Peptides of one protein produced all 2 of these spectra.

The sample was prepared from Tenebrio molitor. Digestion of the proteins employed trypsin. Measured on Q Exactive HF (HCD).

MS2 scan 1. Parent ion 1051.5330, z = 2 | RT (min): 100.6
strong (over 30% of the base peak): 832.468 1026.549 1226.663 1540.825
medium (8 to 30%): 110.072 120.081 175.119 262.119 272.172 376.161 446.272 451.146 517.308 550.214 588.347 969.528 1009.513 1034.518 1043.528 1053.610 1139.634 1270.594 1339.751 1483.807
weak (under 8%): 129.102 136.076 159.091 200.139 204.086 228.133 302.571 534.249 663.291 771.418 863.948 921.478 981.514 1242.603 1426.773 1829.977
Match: FNNWGGSLSIGHPFAATGIR
Certainty: 99%
Peak annotations: y1 (175.119) | y4 (446.272) | y5 (517.308) | y6 (588.347) | y8 (832.468) | y9 (969.528) | y10 (1026.549) | y11 (1139.634) | y12 (1226.663) | y13 (1339.751) | y14 (1426.773) | y15 (1483.807) | y16 (1540.825) | y17 2+ (863.948) | b2 (262.119) | b3 (376.161) | b12 (1270.594) | y10-NH3 (1009.513) | a12 (1242.603) | immonium H (110.072) | immonium F (120.081) | immonium W (159.091)

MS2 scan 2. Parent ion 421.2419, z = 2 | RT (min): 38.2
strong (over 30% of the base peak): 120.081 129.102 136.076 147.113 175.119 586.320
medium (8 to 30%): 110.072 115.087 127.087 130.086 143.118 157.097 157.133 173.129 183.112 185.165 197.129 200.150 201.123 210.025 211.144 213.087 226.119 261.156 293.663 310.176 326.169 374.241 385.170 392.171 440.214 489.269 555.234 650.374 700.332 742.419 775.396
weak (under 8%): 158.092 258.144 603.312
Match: VGVPDINK
Certainty: 99%
Peak annotations: y1 (147.113) | y2 (261.156) | y3 (374.241) | y4 (489.269) | y5 (586.320) | y5 2+ (293.663) | b2 (157.097) | y1-NH3 (130.086) | a2 (129.102) | int PDI (326.169) | int PDIN (440.214)

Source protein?
DNA sliding clamp PCNA (GEV33_011789, A0A8J6HB18).

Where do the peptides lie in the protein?
VGVPDINK (715-722), FNNWGGSLSIGHPFAATGIR (723-742).

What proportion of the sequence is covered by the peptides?
Coverage 2% (28/1494 residues).